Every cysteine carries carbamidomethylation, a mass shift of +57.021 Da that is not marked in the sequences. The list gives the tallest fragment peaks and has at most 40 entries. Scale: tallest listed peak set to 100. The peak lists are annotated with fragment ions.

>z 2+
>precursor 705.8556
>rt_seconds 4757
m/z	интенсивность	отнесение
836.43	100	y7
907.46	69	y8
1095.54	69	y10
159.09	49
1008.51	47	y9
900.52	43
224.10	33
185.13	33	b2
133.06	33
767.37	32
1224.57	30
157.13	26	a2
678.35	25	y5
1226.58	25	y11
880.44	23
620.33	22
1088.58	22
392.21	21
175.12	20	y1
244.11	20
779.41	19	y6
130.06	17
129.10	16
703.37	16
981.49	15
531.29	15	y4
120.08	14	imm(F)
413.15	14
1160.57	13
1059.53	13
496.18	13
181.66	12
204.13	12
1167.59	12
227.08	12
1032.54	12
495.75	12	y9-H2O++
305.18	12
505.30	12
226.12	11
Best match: LAMSTAGTFENLR (99%)
PTMs: none; Precursor error: -0.5 ppm; Explained intensity: 47%; From protein: Mycoketide-CoA synthase (pks12, I6XD69); Protein positions: 3389-3401; Species: Mycobacterium tuberculosis; Observed mass: 1409.697 Da

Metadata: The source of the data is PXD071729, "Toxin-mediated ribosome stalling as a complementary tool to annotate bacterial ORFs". Organism(s): Mycobacterium tuberculosis H37Rv. Enzymatic digestion was performed using trypsin. The instrument was Orbitrap Eclipse.